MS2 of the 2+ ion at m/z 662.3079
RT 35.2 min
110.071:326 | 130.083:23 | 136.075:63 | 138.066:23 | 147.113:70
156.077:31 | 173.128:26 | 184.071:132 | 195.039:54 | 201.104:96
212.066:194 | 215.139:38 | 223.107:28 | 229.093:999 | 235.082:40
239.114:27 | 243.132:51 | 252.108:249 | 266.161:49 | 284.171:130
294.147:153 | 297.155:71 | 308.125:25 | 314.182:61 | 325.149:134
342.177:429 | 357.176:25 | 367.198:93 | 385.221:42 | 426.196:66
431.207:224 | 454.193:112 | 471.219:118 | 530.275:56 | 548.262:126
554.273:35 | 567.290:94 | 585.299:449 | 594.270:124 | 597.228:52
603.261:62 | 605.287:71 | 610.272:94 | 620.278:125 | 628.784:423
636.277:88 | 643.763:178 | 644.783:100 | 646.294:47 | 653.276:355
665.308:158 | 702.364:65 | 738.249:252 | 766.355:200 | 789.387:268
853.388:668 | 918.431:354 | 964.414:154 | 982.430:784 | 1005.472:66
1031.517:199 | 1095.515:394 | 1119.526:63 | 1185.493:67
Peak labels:
- H immonium, 110.071
- Y immonium, 136.075
- y1, 147.113
- b2-17, 212.066
- internal-LE-28, 215.139
- b2, 229.093
- internal-LE, 243.132
- y2, 294.147
- a3, 314.182
- b3-17, 325.149
- b3, 342.177
- internal-NLE, 357.176
- y3, 431.207
- b4-17, 454.193
- b4, 471.219
- y4-64, 530.275
- y9^2, 548.262
- y4, 594.270
- y10^2, 605.287
- y5, 665.308
- y6, 766.355
- y7-64, 789.387
- y7, 853.388
- y8-64, 918.431
- y8-18, 964.414
- y8, 982.430
- y9-64, 1031.517
- y9, 1095.515
Candidates: {"NNLESTAYHM[Oxidation]K": "good, 90%"}
Mods: oxidation on M10
Error: +6.6 ppm
Intensity explained: 63%
Cleavages seen: 10 of 10
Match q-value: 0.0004
Order taken from the database: none

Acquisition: Sampled organism(s): Paramecium triaurelia. Sample details: strain: 51; material: whole cells; time: about 1.5 h before onset of autogamy; extract: anti-FLAG immunoprecipitation. Peptides were produced with trypsin as the protease. What were the spectra measured on? LTQ Orbitrap Elite.